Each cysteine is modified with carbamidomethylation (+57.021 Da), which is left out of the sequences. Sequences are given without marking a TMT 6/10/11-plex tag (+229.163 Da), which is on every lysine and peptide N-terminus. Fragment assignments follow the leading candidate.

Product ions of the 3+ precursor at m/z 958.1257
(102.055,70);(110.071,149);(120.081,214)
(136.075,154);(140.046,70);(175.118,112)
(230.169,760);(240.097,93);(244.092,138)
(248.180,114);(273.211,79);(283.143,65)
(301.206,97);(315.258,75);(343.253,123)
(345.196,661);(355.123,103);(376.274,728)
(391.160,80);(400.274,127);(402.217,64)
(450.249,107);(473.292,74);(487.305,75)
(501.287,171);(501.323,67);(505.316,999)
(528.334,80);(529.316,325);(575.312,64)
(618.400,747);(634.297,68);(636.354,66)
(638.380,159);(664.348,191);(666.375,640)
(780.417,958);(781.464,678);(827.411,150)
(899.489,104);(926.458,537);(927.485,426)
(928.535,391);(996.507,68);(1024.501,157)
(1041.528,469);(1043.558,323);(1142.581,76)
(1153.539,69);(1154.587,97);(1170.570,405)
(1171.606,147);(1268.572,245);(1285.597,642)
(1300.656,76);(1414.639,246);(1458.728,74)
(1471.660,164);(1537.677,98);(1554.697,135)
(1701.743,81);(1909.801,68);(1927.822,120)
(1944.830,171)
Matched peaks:
376.274 y1 +K
505.316 y2 +E
618.400 y3 +I
781.464 y4 +Y
928.535 y5 +F
1043.558 y6 +D
1171.606 y7 +Q
1300.656 y8 +E
1458.728 y10 +GT
343.253 b1 +L
400.274 b2 +G
529.316 b3 +E
666.375 b4 +H
780.417 b5 +N
927.485 b6 +F
1041.528 b7 +N
1170.570 b8 +E
1285.597 b9 +D
1414.639 b10 +E
1471.660 b11 +G
1701.743 b13 +TE
1944.830 b15 +QD
487.305 y2-H2O
1154.587 y7-NH3
1024.501 b7-NH3
1153.539 b8-NH3
1268.572 b9-NH3
634.297 b9-H2O++
1554.697 b12-H2O
1927.822 b15-NH3
315.258 a1
501.323 a3
638.380 a4
899.489 a6
1142.581 a8
244.092 internal NE
391.160 internal FNE
102.055 imm E
110.071 imm H
120.081 imm F
136.075 imm Y
230.169 whole tag
Call: LGEHNFNEDEGTEQDFYIEK
Estimated confidence: 0.99
Modified residues: only the fixed ones
Calculated monoisotopic mass: 2871.3605 Da
Error: -1.8 ppm
Backbone bonds with an ion: 19 of 19
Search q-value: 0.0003
Protein match: Peptidase S1 domain-containing protein (NEMVEDRAFT_v1g85345, A7RKX8)
Protein positions: 62-81
Measured neutral mass: 2871.355 Da

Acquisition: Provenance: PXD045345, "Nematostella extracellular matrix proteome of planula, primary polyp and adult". Source species: Nematostella vectensis. Digestion: trypsin. The measurements were made on Q Exactive.